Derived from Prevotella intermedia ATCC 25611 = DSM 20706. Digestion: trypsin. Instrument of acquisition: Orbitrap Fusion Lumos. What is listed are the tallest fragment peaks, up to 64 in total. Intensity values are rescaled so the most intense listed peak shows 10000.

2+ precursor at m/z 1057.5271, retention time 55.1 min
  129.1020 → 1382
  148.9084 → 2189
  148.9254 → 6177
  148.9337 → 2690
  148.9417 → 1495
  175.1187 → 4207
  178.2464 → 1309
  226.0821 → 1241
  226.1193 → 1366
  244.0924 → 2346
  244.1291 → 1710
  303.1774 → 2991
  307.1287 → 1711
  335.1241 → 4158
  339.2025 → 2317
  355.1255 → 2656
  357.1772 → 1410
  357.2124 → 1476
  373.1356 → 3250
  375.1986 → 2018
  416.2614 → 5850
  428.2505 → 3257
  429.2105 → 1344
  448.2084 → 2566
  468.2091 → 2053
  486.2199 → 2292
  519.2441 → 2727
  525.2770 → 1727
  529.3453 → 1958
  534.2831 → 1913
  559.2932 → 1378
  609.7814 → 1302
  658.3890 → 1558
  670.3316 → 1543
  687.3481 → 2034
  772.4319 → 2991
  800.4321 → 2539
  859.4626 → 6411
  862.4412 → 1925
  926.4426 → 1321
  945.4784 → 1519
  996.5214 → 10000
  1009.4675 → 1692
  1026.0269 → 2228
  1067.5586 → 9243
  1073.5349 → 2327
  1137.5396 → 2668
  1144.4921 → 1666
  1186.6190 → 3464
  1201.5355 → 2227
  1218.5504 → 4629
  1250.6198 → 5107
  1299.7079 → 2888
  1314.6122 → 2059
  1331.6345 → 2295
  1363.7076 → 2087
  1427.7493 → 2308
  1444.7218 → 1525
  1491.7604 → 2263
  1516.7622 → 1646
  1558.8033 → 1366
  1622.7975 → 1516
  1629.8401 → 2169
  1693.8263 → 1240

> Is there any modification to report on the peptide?
Yes, namely trioxidation on C9.

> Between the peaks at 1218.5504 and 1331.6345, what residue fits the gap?
The residue matching the gap of 113.0841 is leucine or isoleucine (L/I), residue mass 113.0841.

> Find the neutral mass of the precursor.
Using (m/z − 1.00728) × 2, the mass is 2113.040 Da.

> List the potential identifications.
ENELLALLC(triox)AHSNEILQR
Posterior probability: 90%

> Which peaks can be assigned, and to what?
996.5214 (y8); 1067.5586 (y9); 859.4626 (y7); 416.2614 (y3); 1218.5504 (y10); 175.1187 (y1); 373.1356 (b3); 303.1774 (y2); 772.4319 (y6); 355.1255 (b3-18); 244.0924 (b2); 1331.6345 (y11); 486.2199 (b4); 1201.5355 (y10-17); 1314.6122 (y11-17); 468.2091 (b4-18); 529.3453 (y4); 534.2831 (y9(2+)); 525.2770 (y9-18(2+)); 658.3890 (y5); 1444.7218 (y12); 357.1772 (int. NEL); 609.7814 (y10(2+)); 226.0821 (b2-18)